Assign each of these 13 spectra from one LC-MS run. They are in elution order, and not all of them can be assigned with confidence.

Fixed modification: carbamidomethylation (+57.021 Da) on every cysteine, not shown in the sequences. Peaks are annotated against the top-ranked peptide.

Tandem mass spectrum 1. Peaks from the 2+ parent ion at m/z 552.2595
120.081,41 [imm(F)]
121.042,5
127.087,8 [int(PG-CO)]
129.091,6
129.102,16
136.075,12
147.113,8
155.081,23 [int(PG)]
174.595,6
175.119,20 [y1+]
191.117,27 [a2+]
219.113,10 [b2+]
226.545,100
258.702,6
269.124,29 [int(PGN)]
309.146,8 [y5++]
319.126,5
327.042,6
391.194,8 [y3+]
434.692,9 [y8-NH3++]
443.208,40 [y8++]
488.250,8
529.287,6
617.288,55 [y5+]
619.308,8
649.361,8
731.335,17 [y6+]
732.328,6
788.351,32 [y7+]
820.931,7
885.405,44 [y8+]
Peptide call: FAPGNPETDR - 0.99
Modifications: none; Calculated mass: 1102.5043 Da; Share of listed intensity explained: 64%; Order taken from the database: F1-A2, P6-E7, T8-D9

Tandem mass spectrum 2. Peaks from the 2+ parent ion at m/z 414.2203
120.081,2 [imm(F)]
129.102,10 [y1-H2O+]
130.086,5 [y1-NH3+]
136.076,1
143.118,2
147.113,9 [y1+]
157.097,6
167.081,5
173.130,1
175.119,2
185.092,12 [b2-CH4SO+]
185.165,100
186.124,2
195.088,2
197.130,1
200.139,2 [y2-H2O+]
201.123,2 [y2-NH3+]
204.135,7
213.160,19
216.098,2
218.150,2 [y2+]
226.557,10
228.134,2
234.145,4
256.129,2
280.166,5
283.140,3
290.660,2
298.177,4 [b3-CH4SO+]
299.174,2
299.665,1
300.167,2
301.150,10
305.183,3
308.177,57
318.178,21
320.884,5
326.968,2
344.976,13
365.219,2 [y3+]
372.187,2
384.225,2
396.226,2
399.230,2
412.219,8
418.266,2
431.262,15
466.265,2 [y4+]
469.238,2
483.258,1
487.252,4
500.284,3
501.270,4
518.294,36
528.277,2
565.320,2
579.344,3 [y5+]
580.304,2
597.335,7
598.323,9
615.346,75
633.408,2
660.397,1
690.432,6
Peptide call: M(+15.99)TLTFAK - 0.90
Modifications: oxidation on M1; Calculated mass: 826.4259 Da; Share of listed intensity explained: 10%; Order taken from the database: M1-T2
Apparently also in the isolation window: VIPSLNGK [z=2] - 204.135 y2+ | 213.160 b2+ | 318.178 y3+ | 431.262 y4+ | 518.294 y5+ | 615.346 y6+

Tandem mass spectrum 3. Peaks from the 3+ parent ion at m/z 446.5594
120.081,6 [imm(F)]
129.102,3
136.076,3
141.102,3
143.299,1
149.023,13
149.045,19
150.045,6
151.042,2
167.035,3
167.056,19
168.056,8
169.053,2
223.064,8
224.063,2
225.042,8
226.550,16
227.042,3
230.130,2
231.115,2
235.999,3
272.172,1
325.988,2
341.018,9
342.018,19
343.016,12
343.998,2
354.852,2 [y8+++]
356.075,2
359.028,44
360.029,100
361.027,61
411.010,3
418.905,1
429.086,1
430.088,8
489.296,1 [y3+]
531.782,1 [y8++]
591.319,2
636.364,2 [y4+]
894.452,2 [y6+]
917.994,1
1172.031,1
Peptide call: QFPAEEFKWR - 0.90
Modifications: none; Calculated mass: 1336.6564 Da; Share of listed intensity explained: 3%; Order taken from the database: Q1-F2, P3-A4, K8-R10

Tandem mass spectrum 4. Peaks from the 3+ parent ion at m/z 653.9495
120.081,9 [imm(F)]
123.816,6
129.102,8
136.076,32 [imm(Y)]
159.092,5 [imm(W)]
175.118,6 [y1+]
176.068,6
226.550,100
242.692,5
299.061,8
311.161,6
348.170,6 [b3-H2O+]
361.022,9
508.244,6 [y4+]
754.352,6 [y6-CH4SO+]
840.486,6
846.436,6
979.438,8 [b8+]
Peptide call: HLDPWDSQYYM(+15.99)GEFR - 0.60

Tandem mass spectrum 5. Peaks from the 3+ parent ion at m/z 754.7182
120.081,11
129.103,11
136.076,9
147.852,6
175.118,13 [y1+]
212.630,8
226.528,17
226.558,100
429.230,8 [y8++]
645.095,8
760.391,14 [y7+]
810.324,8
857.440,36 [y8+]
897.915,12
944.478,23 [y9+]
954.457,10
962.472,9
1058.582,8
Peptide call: TGIIQM(+15.99)VSSNASLSPSQIAEGR - 0.60

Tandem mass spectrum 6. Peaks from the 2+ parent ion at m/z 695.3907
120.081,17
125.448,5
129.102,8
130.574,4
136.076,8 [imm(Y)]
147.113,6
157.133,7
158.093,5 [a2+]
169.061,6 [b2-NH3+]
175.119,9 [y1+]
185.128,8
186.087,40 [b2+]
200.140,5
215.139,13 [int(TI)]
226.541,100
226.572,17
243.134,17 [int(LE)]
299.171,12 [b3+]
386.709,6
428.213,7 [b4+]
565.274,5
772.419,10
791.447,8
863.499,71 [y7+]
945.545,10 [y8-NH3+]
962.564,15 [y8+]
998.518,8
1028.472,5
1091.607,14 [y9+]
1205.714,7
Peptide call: GQLEVPYTITLR - 0.90
Modifications: none; Calculated mass: 1388.7664 Da; Share of listed intensity explained: 50%; Order taken from the database: G1-Q2, P6-L11

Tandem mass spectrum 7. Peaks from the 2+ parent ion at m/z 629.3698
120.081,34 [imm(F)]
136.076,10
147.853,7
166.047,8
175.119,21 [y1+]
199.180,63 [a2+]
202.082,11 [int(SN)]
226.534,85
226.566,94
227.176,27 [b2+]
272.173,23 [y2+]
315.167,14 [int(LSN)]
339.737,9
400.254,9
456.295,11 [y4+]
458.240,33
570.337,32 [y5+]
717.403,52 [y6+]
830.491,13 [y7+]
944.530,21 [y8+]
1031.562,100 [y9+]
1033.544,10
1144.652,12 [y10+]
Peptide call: ILSNLFNALPR - 0.99
Modifications: none; Calculated mass: 1256.7241 Da; Share of listed intensity explained: 62%; Order taken from the database: A8-L9

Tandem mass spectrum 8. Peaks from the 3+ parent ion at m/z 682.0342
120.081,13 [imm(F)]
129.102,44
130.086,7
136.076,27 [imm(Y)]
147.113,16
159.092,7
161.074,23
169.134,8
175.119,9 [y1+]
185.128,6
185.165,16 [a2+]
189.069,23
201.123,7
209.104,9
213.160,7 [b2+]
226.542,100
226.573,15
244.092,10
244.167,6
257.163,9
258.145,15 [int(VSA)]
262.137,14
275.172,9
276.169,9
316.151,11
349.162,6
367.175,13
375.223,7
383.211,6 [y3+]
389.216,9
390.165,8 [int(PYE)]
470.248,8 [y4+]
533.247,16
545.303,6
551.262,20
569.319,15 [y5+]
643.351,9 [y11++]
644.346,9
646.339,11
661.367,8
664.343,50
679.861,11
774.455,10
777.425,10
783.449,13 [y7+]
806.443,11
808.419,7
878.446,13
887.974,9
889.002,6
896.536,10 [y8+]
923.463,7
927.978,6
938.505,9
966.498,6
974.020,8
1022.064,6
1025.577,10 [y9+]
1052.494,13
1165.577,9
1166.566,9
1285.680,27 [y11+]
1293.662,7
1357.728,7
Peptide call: VLDQFGVPYELTIVSAHR - 0.99
Modifications: none; Calculated mass: 2043.0789 Da; Share of listed intensity explained: 23%; Order taken from the database: V1-L2, D3-V7, P8-Y9, T12-I13, A16-H17
Apparently also in the isolation window: GMVTDVFKLEDYQAALDK [z=3] - 147.113 y1+ | 189.069 b2+ | 375.223 y3+ | 808.419 y7+ | 878.446 b8+ | 1052.494 y9+ | 1165.577 y10+

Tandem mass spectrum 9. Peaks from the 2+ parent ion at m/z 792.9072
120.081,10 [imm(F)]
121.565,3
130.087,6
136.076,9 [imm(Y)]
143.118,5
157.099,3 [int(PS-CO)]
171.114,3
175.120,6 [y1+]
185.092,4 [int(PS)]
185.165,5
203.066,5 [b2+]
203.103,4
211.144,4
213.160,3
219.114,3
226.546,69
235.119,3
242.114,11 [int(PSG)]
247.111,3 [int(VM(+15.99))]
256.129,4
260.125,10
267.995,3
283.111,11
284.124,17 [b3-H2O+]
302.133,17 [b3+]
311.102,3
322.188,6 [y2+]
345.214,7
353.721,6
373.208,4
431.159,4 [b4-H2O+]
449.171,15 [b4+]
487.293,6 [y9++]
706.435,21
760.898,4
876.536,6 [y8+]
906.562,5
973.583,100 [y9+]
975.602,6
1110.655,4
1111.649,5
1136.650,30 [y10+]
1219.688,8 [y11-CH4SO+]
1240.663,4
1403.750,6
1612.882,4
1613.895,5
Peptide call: DSVM(+15.99)YPSGAILIFR - 0.99
Modifications: oxidation on M4; Calculated mass: 1583.8018 Da; Share of listed intensity explained: 54%; Order taken from the database: D1-S2, S7-I12

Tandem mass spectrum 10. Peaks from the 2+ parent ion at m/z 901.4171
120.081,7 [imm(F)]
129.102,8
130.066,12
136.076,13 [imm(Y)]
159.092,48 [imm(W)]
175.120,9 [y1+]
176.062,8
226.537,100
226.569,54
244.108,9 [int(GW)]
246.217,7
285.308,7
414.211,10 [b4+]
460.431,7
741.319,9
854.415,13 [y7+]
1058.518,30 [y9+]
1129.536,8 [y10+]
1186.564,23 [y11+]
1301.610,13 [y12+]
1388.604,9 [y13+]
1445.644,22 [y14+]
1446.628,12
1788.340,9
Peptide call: LGWGSDGAGFLYNAMSR - 0.99
Modifications: none; Calculated mass: 1800.8254 Da; Share of listed intensity explained: 48%; Order taken from the database: L1-W3, G9-F10, L11-S16

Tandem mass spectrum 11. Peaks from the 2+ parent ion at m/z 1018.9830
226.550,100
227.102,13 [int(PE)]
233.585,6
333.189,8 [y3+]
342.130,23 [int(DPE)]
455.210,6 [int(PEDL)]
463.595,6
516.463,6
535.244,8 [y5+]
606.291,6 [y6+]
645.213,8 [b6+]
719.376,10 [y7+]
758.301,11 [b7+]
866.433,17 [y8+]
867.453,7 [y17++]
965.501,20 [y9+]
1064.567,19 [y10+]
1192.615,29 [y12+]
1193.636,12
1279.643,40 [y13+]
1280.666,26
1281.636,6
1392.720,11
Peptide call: MGDPEDLSGAVVFLASDASR - 0.99
Modifications: none; Calculated mass: 2035.9521 Da; Share of listed intensity explained: 56%; Order taken from the database: M1-D3, P4-D6, G9-A10, S16-D17, A18-R20

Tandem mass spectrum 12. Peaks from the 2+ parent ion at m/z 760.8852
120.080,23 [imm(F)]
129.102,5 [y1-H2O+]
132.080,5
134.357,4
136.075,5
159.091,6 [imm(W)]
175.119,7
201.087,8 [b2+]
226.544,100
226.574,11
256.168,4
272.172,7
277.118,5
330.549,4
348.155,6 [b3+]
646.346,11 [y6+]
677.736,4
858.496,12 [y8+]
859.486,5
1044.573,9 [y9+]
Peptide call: EAFEWVLGEIEAK - 0.90
Modifications: none; Calculated mass: 1519.7559 Da; Share of listed intensity explained: 34%; Order taken from the database: E1-A2, V6-L7, G8-K13

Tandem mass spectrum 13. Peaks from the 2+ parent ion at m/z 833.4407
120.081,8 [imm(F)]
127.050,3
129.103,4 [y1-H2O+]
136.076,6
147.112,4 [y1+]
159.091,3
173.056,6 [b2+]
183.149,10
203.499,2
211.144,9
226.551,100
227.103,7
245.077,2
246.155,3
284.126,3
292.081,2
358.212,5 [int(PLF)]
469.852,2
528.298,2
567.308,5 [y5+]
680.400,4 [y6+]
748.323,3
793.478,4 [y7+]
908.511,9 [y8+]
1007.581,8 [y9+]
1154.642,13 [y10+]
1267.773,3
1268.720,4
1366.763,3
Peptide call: GDEPLFVDILSSFVK - 0.99
Modifications: none; Calculated mass: 1664.8661 Da; Share of listed intensity explained: 29%; Order taken from the database: G1-D2, E3-L5, S11-V14

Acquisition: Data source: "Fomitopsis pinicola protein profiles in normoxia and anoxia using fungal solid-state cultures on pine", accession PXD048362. Species sampled: Fomitopsis pinicola. For digestion, trypsin was used. The spectra were recorded on Orbitrap Exploris 480.